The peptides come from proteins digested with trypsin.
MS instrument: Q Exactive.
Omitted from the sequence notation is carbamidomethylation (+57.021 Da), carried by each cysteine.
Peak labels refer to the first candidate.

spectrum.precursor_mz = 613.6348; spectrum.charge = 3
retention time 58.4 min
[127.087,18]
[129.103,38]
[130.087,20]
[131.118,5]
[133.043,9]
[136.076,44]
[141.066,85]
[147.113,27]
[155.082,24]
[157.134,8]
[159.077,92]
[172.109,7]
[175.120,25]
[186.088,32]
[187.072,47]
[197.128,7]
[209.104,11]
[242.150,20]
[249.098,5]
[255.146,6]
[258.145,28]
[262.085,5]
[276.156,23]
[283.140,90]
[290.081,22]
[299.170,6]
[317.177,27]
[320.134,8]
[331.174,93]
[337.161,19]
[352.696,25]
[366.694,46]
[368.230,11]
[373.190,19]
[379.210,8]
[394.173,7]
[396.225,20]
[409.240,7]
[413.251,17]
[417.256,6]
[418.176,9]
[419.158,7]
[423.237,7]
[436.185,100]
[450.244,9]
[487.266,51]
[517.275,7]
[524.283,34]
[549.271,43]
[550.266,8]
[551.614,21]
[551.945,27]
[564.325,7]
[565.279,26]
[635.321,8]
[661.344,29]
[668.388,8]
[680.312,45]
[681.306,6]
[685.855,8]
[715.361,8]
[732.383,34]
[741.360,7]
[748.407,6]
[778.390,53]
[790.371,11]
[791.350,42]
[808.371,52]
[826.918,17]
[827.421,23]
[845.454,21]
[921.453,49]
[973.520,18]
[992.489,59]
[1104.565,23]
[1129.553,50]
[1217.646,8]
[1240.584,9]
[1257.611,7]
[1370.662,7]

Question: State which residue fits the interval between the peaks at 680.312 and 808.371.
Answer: Observed 128.059, residue mass 128.059, matched to glutamine (Q).

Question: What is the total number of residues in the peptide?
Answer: It contains 16 residues.

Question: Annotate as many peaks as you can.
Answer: y1+ = 147.113; y2+ = 276.156; y3+ = 436.185; y4+ = 549.271; y5+ = 680.312; y6+ = 808.371; y7+ = 921.453; y8+ = 992.489; y9+ = 1129.553; y9++ = 565.279; y10+ = 1257.611; y11++ = 685.855; y13++ = 778.390; y14++ = 826.918; y14+++ = 551.614; b2+ = 187.072; y1-H2O+ = 129.103; y1-NH3+ = 130.087; y2-H2O+ = 258.145; y3-H2O+ = 418.176; y3-NH3+ = 419.158; y6-NH3+ = 791.350; y10-NH3+ = 1240.584; y12-NH3++ = 741.360; a2+ = 159.077; int(PG-CO) = 127.087; int(PG) = 155.082; int(GQ) = 186.088; int(HA) = 209.104; int(QI) = 242.150; int(CE-CO) = 262.085; int(PGQ) = 283.140; int(CE) = 290.081; int(GQI) = 299.170; int(QHA) = 337.161; int(IQM) = 373.190; int(IQH) = 379.210; int(PGQI) = 396.225; int(IQHA) = 450.244; int(PGQIQ) = 524.283; int(PGQIQH) = 661.344; imm C(cam) = 133.043; y14+++ iso1 = 551.945; y14++ iso1 = 827.421

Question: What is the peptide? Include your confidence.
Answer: {"GEPGQIQHAIQMICEK": 0.99}